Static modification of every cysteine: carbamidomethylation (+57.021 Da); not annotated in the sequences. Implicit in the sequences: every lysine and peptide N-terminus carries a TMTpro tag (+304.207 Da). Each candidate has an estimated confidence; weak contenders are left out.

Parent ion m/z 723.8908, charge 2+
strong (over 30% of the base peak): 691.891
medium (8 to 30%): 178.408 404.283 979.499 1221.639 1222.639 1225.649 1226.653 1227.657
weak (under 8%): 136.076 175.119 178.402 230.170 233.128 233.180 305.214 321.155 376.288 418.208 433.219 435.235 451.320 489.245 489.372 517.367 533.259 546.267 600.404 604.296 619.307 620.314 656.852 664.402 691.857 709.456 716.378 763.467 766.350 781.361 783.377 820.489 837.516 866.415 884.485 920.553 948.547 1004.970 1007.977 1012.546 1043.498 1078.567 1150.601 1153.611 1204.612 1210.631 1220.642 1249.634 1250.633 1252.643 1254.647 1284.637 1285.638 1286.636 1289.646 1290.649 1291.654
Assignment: VLM[+15.9949]YGQPYR (prob. 90%)
Modified residues: oxidation on M3
Theoretical neutral mass: 1445.7662 Da
Bonds covered: 7 of 8
Protein: Seipin (BSCL2, Q96G97)
Measured neutral mass: 1445.767 Da
Assignments:
y1 175.12
y3 435.24
y5 620.31
y6 783.38
y8 1043.50
b1 404.28
b2 517.37
b3 664.40
b5 884.49
b6 1012.55
y2-NH3 321.16
y3-NH3 418.21
y4-NH3 546.27
y6-NH3 766.35
y7-CH4SO 866.42
y8-CH4SO 979.50
b3-CH4SO 600.40
b4-CH4SO 763.47
b5-CH4SO 820.49
b6-CH4SO 948.55
b8-H2O 1254.65
a1 376.29
a2 489.37
prec-CH4SO 2+ 691.89
Y immonium 136.08
cleaved tag 305.21

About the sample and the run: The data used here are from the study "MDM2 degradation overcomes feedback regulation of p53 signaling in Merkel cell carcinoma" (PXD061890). The sample under study is from Homo sapiens. Protein cleavage by trypsin. Mass spectrometer: Orbitrap Fusion Lumos. Fragmentation method: HCD.